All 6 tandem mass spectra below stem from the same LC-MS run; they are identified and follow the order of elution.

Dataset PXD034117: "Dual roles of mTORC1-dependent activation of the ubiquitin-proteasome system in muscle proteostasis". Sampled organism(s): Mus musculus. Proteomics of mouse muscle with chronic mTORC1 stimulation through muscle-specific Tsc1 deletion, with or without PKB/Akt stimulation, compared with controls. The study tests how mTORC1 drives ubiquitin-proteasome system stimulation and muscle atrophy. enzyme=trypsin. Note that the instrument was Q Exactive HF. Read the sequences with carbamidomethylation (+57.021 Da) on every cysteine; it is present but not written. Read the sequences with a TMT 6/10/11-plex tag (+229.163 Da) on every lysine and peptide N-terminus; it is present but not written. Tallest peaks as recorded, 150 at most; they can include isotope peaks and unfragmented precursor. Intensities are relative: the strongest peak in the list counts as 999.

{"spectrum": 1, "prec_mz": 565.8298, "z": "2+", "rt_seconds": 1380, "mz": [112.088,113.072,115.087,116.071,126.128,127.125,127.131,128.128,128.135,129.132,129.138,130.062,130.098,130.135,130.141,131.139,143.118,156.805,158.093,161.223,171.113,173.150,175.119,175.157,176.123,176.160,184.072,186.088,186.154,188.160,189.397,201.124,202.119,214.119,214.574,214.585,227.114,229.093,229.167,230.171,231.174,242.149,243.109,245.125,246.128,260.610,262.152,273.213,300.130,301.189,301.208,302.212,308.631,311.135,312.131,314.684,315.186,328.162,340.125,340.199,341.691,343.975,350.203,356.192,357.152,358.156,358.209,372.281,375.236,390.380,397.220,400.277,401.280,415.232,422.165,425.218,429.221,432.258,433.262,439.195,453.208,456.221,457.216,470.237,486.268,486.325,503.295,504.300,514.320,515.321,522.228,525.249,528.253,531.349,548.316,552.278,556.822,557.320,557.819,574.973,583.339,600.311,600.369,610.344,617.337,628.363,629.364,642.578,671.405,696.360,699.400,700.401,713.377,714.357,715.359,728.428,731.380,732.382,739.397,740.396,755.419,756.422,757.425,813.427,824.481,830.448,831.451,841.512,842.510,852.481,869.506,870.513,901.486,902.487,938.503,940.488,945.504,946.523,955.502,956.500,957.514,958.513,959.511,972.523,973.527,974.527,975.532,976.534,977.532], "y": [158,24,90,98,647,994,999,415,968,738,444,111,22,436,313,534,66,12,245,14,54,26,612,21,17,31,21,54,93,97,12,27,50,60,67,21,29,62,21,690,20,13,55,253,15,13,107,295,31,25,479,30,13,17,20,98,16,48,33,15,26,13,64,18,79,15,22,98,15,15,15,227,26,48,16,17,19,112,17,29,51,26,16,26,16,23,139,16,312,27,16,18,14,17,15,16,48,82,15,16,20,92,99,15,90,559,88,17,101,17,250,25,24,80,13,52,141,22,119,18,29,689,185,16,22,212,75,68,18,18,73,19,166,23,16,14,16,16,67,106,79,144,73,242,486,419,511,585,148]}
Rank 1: AVNNAGISR, probability 99%
Molecular formula: C44[13C]4H84N15[15N]O15 | Precursor error: +3.9 ppm | Neutral mass: 1129.645 Da
Fragment ions:
127.13	reporter
127.13	reporter
128.14	reporter
129.13	reporter
230.17	tag ion
756.42	b6
126.13	reporter
175.12	y1
628.36	b4
131.14	reporter
301.21	b1
129.14	reporter
130.14	reporter
128.13	reporter
130.14	reporter
514.32	b3
273.21	a1
245.13	y2-NH3
699.40	b5
158.09	y1-NH3
400.28	b2
830.45	y8
757.43	b6 isotope
112.09	imm. R-NH3
731.38	y7
503.30	y5
739.40	b6-NH3
432.26	y4
262.15	y2
671.41	a5
600.37	a4
372.28	a2
600.31	y6-NH3
617.34	y6
629.36	b4 isotope
557.32	precursor-NH3++
714.36	y7-NH3
357.15	int(NNAG)
831.45	y8 isotope
869.51	b7
841.51	a7
143.12	int(GI-CO)
229.09	int(NN)
214.12	int(VN)
243.11	int(NAG)
171.11	int(GI)
186.09	int(NA)
728.43	a6
328.16	int(VNN)
415.23	y4-NH3
556.82	precursor-H2O++
300.13	int(NNA)
302.21	b1 isotope
201.12	int(IS)
515.32	b3 isotope
401.28	b2 isotope
700.40	b5 isotope
713.38	y7-H2O
486.33	a3
732.38	y7 isotope
358.21	y3-NH3
231.17	tag ion isotope
870.51	b7 isotope
740.40	b6-NH3 isotope
842.51	a7 isotope
852.48	b7-NH3
356.19	int(NAGI)
433.26	y4 isotope
176.12	y1 isotope
486.27	y5-NH3
504.30	y5 isotope
813.43	y8-NH3
358.16	int(NNAG) isotope
246.13	y2-NH3 isotope
557.82	precursor-NH3++ isotope
375.24	y3
715.36	y7-NH3 isotope
242.15	int(AGI)

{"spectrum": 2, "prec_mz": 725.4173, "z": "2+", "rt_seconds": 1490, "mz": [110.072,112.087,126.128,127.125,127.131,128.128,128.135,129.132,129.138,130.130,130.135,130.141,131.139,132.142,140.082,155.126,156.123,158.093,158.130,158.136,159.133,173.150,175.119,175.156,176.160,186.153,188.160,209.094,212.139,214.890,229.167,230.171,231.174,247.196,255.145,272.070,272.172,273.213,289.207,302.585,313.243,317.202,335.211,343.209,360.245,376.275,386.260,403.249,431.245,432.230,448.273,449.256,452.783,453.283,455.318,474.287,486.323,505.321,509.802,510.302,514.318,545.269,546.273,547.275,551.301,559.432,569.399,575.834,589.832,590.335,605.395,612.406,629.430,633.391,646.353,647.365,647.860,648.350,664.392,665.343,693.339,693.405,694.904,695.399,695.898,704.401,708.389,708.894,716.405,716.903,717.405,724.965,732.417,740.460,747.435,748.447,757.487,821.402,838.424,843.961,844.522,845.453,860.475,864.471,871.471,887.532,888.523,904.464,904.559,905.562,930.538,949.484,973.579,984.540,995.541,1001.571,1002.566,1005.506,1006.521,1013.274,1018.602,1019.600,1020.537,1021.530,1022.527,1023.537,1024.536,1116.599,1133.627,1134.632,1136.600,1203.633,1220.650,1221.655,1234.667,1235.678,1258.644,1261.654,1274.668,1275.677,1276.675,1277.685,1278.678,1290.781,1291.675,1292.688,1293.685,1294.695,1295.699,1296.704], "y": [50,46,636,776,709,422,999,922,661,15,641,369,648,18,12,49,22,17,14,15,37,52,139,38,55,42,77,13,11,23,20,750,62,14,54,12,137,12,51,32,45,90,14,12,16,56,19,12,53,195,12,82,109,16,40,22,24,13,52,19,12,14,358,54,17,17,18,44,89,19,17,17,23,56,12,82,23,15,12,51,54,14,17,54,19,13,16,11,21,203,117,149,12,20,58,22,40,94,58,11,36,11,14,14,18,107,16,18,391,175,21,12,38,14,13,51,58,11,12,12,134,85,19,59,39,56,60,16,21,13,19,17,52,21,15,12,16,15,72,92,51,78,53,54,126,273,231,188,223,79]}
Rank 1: SN[Deamidated]NFQKPR, probability 90%; alternatively SNN[Deamidated]FQKPR, probability 5%
Molecular formula: C58[13C]8H106N16[15N]2O18 | Precursor error: +4.1 ppm | Neutral mass: 1448.820 Da
Fragment ions for the leading candidate:
128.14	reporter
129.13	reporter
127.13	reporter
230.17	tag ion
127.13	reporter
129.14	reporter
131.14	reporter
130.14	reporter
126.13	reporter
128.13	reporter
904.56	y5
130.14	reporter
546.27	b3
716.90	precursor-NH3++
432.23	b2
905.56	y5 isotope
175.12	y1
272.17	y2
1018.60	y6
717.41	precursor-NH3++ isotope
452.78	y5++
887.53	y5-NH3
821.40	b5
317.20	b1
589.83	b6++
1019.60	y6 isotope
231.17	tag ion isotope
1002.57	y6-NH3 isotope
747.44	int(NFQK)
633.39	int(FQK)
255.15	y2-NH3
547.28	b3 isotope
693.34	b4
509.80	y6++
665.34	a4
289.21	a1
1001.57	y6-NH3
112.09	imm. R-NH3
757.49	y4
629.43	y3
1133.63	y7
716.41	precursor-H2O++
740.46	y4-NH3
510.30	y6++ isotope
590.34	b6++ isotope
132.14	reporter isotope
612.41	y3-NH3
158.09	y1-NH3
453.28	y5++ isotope
1116.60	y7-NH3
130.13	reporter
1134.63	y7 isotope

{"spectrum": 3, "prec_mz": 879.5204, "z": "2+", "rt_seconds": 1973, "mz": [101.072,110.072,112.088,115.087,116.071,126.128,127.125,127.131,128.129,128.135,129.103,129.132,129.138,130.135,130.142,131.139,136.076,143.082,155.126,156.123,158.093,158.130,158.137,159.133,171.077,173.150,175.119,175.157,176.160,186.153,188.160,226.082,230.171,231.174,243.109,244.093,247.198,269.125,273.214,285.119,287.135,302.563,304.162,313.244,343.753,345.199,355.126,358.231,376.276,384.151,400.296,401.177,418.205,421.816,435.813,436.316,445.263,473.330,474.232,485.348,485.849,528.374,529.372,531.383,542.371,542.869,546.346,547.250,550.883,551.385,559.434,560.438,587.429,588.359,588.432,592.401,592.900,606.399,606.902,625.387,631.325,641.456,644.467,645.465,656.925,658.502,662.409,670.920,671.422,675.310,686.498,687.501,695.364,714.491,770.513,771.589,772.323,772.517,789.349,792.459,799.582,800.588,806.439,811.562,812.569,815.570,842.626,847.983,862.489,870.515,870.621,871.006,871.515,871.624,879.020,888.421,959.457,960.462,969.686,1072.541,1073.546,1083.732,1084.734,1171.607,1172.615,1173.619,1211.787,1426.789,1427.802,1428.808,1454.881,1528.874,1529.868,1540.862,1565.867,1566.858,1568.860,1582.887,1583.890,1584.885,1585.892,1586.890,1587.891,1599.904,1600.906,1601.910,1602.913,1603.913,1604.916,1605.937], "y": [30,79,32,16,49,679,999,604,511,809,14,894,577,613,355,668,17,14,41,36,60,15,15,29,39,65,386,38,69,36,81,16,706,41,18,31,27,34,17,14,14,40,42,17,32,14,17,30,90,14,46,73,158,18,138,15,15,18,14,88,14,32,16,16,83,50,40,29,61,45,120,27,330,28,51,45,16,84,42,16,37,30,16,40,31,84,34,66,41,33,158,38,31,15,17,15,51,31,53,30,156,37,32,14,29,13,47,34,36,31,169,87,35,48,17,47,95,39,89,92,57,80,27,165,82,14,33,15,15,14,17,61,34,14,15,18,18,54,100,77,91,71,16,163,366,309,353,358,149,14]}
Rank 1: KVLAVNQENER, probability 99%
Molecular formula: C70[13C]8H134N20[15N]2O23 | Precursor error: +3.5 ppm | Neutral mass: 1757.026 Da | Specificity: one end was not made by the enzyme
Fragment ions:
127.13	reporter
129.13	reporter
128.14	reporter
230.17	tag ion
126.13	reporter
131.14	reporter
130.14	reporter
127.13	reporter
129.14	reporter
128.13	reporter
175.12	y1
130.14	reporter
587.43	b1
870.62	b4
1171.61	y10
418.21	y3
686.50	b2
799.58	b3
559.43	a1
959.46	y8
1072.54	y9
969.69	b5
485.35	b5++
871.01	precursor-NH3++
658.50	a2
606.40	b7++
542.37	b6++
1172.62	y10 isotope
1083.73	b6
401.18	y3-NH3
670.92	b8++
158.09	y1-NH3
1073.55	y9 isotope
789.35	y6
772.32	y6-NH3
588.43	b1 isotope
542.87	b6++ isotope
871.62	b4 isotope
842.63	a4
888.42	y7
304.16	y2
606.90	b7++ isotope
231.17	tag ion isotope
671.42	b8++ isotope
960.46	y8 isotope
687.50	b2 isotope
800.59	b3 isotope
871.52	precursor-NH3++ isotope
662.41	b8-NH3++
675.31	y5
1211.79	b7
112.09	imm. R-NH3
870.52	precursor-H2O++
244.09	int(EN)
101.07	imm. Q
792.46	b10++
547.25	y4
1084.73	b6 isotope
560.44	a1 isotope
243.11	int(NQ)
1454.88	b9
226.08	int(EN-H2O)
771.59	a3
287.14	y2-NH3
1173.62	y10 2nd isotope
485.85	b5++ isotope

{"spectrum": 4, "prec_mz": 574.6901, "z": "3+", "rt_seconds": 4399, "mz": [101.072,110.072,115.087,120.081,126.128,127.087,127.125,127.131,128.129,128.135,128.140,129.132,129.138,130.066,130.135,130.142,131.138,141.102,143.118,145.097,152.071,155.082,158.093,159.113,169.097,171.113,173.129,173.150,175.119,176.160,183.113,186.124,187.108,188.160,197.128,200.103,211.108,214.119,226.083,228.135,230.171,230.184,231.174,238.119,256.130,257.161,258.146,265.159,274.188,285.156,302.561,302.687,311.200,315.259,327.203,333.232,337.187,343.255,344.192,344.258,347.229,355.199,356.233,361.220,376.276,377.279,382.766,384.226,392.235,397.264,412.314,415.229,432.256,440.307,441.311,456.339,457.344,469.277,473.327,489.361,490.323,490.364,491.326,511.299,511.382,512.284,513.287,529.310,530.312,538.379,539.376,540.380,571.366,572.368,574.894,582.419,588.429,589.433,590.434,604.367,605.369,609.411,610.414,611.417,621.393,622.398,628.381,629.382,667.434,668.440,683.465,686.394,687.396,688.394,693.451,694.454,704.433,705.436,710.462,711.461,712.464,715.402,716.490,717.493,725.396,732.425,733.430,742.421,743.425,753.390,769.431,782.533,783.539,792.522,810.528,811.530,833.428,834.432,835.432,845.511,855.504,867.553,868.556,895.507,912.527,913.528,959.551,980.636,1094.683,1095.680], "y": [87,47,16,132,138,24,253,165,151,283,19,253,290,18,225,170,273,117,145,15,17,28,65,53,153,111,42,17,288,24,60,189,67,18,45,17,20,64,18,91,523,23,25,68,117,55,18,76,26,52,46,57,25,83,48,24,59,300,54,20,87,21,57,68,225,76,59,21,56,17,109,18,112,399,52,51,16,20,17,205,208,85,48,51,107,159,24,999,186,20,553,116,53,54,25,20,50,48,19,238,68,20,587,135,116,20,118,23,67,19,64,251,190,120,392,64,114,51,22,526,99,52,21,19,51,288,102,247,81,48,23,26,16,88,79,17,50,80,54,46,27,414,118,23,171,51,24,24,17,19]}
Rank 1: PLVATVGLNVPASVR, probability 98%
Molecular formula: C75[13C]4H137N20[15N]O21 | Precursor error: +4.8 ppm | Neutral mass: 1721.048 Da
Fragment ions:
529.31	y5
610.41	b4
539.38	b3
711.46	b5
230.17	tag ion
867.55	b7
440.31	b2
693.45	b5-H2O
129.14	reporter
175.12	y1
128.14	reporter
131.14	reporter
129.13	reporter
127.13	reporter
742.42	y7
130.14	reporter
186.12	int(NV-CO)
530.31	y5 isotope
912.53	y9
130.14	reporter
127.13	reporter
512.28	y5-NH3
169.10	int(PA)
128.13	reporter
143.12	int(VA-CO)
126.13	reporter
611.42	b4 isotope
628.38	y6
868.56	b7 isotope
256.13	int(PAS)
141.10	int(PA-CO)
540.38	b3 isotope
432.26	y4
171.11	int(VA)
412.31	a2
511.38	a3
712.46	b5 isotope
228.14	int(LN)
792.52	b6-H2O
743.43	y7 isotope
810.53	b6
265.16	y5++
361.22	y3
238.12	int(PAS-H2O)
187.11	int(SV)
158.09	y1-NH3
694.45	b5-H2O isotope
214.12	int(NV)
683.47	a5
257.16	y2-NH3
344.19	y3-NH3
159.11	int(SV-CO)
285.16	int(GLN)
441.31	b2 isotope
725.40	y7-NH3
511.30	y5-H2O
913.53	y9 isotope
327.20	int(LNV)
197.13	int(VP)
855.50	y8
274.19	y2
782.53	a6
231.17	tag ion isotope
980.64	b8
513.29	y5-NH3 isotope
895.51	y9-NH3
629.38	y6 isotope
384.23	int(VGLN)
355.20	int(VPAS)
582.42	a4
1095.68	b9 isotope
128.14	reporter
415.23	y4-NH3
258.15	int(TVG)
1094.68	b9
811.53	b6 isotope
783.54	a6 isotope

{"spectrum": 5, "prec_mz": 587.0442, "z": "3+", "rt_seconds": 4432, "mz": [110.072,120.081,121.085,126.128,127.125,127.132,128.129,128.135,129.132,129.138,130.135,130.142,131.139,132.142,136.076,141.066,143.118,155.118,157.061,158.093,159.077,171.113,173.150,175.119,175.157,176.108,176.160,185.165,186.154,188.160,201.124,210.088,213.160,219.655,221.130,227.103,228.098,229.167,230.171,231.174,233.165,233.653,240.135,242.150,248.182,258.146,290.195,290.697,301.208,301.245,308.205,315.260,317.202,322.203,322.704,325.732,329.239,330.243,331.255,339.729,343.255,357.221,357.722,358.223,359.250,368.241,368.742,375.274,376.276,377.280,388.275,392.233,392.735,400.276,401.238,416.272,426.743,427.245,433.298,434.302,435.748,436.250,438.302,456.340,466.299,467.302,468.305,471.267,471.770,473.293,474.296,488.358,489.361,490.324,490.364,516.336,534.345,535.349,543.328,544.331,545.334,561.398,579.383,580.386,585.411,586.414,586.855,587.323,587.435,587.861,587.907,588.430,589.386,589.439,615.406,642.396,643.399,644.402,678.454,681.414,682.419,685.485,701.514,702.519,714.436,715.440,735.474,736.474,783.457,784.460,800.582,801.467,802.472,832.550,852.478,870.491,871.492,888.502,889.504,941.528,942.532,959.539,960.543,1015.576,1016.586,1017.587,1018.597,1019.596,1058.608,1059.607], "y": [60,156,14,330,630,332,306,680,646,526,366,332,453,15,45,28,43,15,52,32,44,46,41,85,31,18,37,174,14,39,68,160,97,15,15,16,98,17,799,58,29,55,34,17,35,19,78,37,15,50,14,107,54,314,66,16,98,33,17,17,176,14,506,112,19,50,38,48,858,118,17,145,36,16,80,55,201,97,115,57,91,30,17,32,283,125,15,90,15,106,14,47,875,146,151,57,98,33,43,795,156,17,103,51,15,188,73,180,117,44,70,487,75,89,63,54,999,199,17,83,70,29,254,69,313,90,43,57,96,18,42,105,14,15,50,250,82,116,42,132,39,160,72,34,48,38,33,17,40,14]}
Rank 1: SVGAVASSAVLVIK, probability 99%
Molecular formula: C74[13C]8H145N17[15N]2O22 | Precursor error: +4.9 ppm | Neutral mass: 1758.111 Da | Specificity: one end was not made by the enzyme
Fragment ions:
643.40	b5
489.36	y2
376.28	y1
230.17	tag ion
544.33	b4
128.14	reporter
129.13	reporter
127.13	reporter
129.14	reporter
131.14	reporter
130.14	reporter
130.14	reporter
127.13	reporter
126.13	reporter
714.44	b6
128.13	reporter
701.51	y4
870.49	b8-H2O
644.40	b5 isotope
185.17	int(VL-CO)
959.54	b9
545.33	b4 isotope
490.36	y2 isotope
941.53	b9-H2O
377.28	y1 isotope
888.50	b8
473.29	b3
801.47	b7
213.16	int(VL)
783.46	b7-H2O
715.44	b6 isotope
871.49	b8-H2O isotope
960.54	b9 isotope
702.52	y4 isotope
615.41	a5
231.17	tag ion isotope
516.34	a4
416.27	b2
317.20	b1
171.11	int(AV)
159.08	int(AS)
143.12	int(AV-CO)
889.50	b8 isotope
800.58	y5
1058.61	b10
942.53	b9-H2O isotope
240.14	int(VAS-H2O)
141.07	int(AS-H2O)
359.25	y1-NH3
258.15	int(VAS)
784.46	b7-H2O isotope
388.28	a2
242.15	int(AVA)
132.14	reporter isotope
1059.61	b10 isotope
802.47	b7 isotope
474.30	b3 isotope

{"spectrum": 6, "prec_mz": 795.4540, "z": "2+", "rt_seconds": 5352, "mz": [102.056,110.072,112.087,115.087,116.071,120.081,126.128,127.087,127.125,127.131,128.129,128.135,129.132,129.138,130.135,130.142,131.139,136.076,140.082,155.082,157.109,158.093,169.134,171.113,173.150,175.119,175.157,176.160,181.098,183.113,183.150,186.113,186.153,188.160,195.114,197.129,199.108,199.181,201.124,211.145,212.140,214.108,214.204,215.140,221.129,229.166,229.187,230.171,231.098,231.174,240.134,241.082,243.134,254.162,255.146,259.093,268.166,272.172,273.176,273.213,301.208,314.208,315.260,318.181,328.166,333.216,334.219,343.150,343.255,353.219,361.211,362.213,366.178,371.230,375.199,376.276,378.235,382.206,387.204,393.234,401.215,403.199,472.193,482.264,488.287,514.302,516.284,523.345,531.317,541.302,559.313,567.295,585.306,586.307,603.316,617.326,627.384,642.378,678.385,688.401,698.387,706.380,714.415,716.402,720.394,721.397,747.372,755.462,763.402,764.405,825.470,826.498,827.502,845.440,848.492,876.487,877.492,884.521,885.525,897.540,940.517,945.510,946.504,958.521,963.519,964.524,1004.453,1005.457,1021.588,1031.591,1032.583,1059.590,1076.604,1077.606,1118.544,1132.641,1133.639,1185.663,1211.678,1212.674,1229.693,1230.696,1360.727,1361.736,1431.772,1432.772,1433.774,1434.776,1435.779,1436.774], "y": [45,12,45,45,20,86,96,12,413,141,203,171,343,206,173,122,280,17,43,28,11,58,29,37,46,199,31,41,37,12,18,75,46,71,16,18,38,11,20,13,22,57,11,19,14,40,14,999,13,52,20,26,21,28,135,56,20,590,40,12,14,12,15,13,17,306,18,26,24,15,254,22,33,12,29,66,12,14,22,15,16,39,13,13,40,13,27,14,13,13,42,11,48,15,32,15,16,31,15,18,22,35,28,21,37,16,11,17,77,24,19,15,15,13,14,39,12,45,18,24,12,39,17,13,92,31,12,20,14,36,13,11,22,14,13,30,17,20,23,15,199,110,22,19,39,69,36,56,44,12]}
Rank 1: MPTFGLSLLEPR, probability 99%
Molecular formula: C70[13C]4H121N16[15N]O19S | Precursor error: +5.3 ppm | Neutral mass: 1588.893 Da
Fragment ions:
230.17	tag ion
272.17	y2
127.13	reporter
129.13	reporter
333.22	a1
131.14	reporter
361.21	b1
129.14	reporter
128.13	reporter
175.12	y1
1229.69	y11
130.14	reporter
128.14	reporter
127.13	reporter
255.15	y2-NH3
130.14	reporter
1230.70	y11 isotope
126.13	reporter
963.52	b7
120.08	imm. F
763.40	b5
158.09	y1-NH3
231.17	tag ion isotope
112.09	imm. R-NH3
884.52	y8
102.06	imm. E
559.31	b3
273.18	y2 isotope
945.51	b7-H2O
403.20	int(PTFG)
876.49	b6
199.11	int(PT)
181.10	int(PT-H2O)
171.11	int(GL)
1031.59	y9
706.38	b4
603.32	int(PTFGLS)
964.52	b7 isotope
1132.64	y10
254.16	y2-H2O
714.42	y6
516.28	int(PTFGL)
764.41	b5 isotope
1211.68	y11-H2O
1076.60	b8
362.21	b1 isotope
243.13	int(LE)
201.12	int(LS)
215.14	int(LE-CO)
334.22	a1 isotope
885.53	y8 isotope
1133.64	y10 isotope
627.38	y5
401.22	y3
1212.67	y11-H2O isotope
678.39	a4
848.49	a6
1077.61	b8 isotope
541.30	b3-H2O
514.30	y4
318.18	int(FGL)
531.32	a3
371.23	int(GLSL)
877.49	b6 isotope
314.21	int(LSL)
183.11	int(LS-H2O)
157.11	y1-H2O